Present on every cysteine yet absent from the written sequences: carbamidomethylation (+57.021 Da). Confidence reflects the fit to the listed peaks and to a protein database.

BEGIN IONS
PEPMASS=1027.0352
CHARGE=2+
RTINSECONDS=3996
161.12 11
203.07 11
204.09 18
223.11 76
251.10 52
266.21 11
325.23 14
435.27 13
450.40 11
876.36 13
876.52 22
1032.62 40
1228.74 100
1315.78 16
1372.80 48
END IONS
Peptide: SYVDSEGSPVGVVQLTFLR [90%]
Modifications: none; Molecular formula: C92H145N23O30; Cleavages seen: 7 of 18; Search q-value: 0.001; Protein: Collagen type XI alpha 2 chain (Col11a2, A0ABK0M6S3); Observed mass: 2052.056 Da; Residues whose order the peaks leave open: S1-Y2, V3-E6, P9-V10, G11-V12, V13-T16, F17-R19
What each peak is: 435.27 y3 +FLR, 876.52 y7, 1032.62 y9 +GV, 1228.74 y11 +PV, 1315.78 y12 +S, 1372.80 y13 +G, 251.10 b2 +SY, 203.07 int(DS)

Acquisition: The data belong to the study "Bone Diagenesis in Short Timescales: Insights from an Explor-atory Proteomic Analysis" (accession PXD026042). Derived from Rattus rattus. Exploratory bottom-up proteomics of rat limb bones to see how post-mortem conditions affect bone protein decay over short forensic timescales. Whole carcasses and excised fleshed limbs were exposed on a plastic surface, and defleshed bones were buried in soil. Samples were retrieved at intervals over 28 weeks, with 0-week controls. The sample: material: limb bone; extract: acid-insoluble guanidine hydrochloride extract. Proteolysis: trypsin. The peptides were measured on Q Exactive HF.